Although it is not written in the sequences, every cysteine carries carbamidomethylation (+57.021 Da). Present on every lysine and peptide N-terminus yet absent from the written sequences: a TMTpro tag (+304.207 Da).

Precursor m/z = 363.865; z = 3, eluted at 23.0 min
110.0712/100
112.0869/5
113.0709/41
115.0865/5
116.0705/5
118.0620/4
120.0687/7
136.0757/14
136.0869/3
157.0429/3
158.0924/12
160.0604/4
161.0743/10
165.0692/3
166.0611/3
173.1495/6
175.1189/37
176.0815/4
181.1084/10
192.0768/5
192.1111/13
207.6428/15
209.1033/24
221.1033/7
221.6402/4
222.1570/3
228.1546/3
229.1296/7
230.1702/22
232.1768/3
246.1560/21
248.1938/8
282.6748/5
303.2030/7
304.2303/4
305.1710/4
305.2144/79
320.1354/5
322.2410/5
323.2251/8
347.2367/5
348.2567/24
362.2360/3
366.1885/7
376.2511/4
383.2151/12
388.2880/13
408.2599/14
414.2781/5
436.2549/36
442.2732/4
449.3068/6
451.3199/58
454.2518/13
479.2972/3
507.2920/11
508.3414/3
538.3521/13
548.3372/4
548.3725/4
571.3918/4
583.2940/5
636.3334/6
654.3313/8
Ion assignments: {"imm H": 110.0712, "whole tag": 305.2144, "y1": 175.1189, "b1": 436.2549, "y2": 246.1560, "a1": 408.2599, "y4": 454.2518, "y3 2+": 192.1111, "y1-NH3": 158.0924, "y3": 383.2151, "b2": 507.2920, "y6": 654.3313, "y3-NH3": 366.1885, "y2-NH3": 229.1296, "b3": 636.3334, "imm R-NH3": 112.0869, "y5": 583.2940, "a2": 479.2972}
Call: MAEAHAR
Conf.: 99%
Lower-ranked matches: none close
Modifications: only the fixed ones
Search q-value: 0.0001
From protein: DNA replication licensing factor MCM2 (Mcm2, P97310)
Species: Mus musculus
Measured neutral mass: 1088.573 Da

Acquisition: organism=Mus musculus. Sample conditions: material: chondrocytes; extract: total protein (unenriched); fraction: 08. Digestion of the proteins employed trypsin. Acquisition instrument: Orbitrap Fusion Lumos.